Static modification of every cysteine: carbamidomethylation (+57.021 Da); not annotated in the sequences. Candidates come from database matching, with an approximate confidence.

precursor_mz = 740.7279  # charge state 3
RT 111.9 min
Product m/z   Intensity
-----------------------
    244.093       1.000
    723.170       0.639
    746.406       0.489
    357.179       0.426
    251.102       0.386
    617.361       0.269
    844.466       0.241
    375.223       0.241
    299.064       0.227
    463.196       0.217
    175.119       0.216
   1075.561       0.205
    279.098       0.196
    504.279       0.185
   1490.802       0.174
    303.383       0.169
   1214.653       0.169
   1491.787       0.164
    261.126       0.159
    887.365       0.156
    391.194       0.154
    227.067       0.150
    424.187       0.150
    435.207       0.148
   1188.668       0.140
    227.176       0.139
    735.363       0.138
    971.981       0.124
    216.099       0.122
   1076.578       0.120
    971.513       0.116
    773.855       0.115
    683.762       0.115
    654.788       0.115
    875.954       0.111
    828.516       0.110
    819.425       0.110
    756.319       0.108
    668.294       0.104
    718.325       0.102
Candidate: DQLLLM(+15.99)YLM(+15.99)DLTHLILDK
Estimated confidence: 90%
Modifications: oxidation on M6 and oxidation on M9
Intensity explained: 31%
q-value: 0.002
From protein: Neuroguidin (NGDN, Q8NEJ9)
Protein's organism: Homo sapiens
Precursor neutral mass: 2219.162 Da
Stretches of unproven order: D1-Q2, Y7-L8, M9-I15, L16-K18
Peak annotations: 375.22: y3+; 1214.65: y10+; 1490.80: y12+; 819.43: y13++; 875.95: y14++; 244.09: b2+; 357.18: b3+; 227.07: b2-NH3+; 971.51: b16-NH3++; 216.10: a2+

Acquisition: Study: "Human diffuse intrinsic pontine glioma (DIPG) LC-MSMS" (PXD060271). The sample comes from Homo sapiens. Sample details: material: cells; extract: anti-Flag immunoprecipitation. Protease used: trypsin. Fragmentation by HCD; spectra measured on Q Exactive HF.